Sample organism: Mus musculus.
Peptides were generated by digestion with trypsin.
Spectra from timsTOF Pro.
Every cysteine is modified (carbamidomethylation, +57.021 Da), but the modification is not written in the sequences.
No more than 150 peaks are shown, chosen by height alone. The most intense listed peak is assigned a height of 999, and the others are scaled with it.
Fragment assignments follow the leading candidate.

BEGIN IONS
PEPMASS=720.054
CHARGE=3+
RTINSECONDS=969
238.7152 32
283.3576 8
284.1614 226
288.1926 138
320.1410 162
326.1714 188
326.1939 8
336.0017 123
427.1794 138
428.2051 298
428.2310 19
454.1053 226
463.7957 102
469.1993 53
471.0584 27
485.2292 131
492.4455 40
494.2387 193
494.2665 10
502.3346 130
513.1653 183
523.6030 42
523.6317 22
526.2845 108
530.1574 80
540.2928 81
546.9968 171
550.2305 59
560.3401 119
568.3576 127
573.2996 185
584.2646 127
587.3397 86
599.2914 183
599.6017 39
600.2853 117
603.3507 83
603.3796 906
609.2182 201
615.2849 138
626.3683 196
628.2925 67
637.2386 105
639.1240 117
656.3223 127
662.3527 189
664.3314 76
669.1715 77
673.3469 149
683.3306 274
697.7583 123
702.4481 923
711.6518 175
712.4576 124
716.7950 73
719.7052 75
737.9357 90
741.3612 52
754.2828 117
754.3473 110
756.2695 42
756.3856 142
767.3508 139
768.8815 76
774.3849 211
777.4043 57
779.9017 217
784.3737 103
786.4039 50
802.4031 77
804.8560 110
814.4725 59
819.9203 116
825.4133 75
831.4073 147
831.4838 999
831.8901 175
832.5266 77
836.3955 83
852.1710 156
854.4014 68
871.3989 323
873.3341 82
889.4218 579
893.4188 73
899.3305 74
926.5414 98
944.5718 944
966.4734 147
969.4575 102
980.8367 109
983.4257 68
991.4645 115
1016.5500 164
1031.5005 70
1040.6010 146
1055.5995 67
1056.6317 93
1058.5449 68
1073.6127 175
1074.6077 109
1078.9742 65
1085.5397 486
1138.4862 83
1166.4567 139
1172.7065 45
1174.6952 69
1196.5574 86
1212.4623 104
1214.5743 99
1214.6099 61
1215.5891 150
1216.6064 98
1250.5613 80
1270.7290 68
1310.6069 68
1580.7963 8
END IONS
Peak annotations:
284.1614: int. SPV
326.1714: int. PVE
469.1993: b5-H2O
502.3346: y4
603.3796: y5
626.3683: y11-H2O^2
683.3306: b7-H2O
702.4481: y6
784.3737: b8-H2O
831.4838: y7
889.4218: b9
944.5718: y8
969.4575: b10-NH3
1055.5995: y9-H2O
1073.6127: y9
1074.6077: y9+i
1085.5397: b11
1214.5743: b12
Candidates:
1) VGTNDLTTSPVELEVTTIIR	90%
Elemental formula: C93H160N24O34; Intensity explained: 38%; Cleavages seen: 7 of 19; Source protein: Serine protease 55 (Prss55, Q14BX2); Location: 91-110; Organism: Mus musculus; Neutral mass: 2157.140 Da; Order taken from the database: V1-S9, P10-V11, T17-R20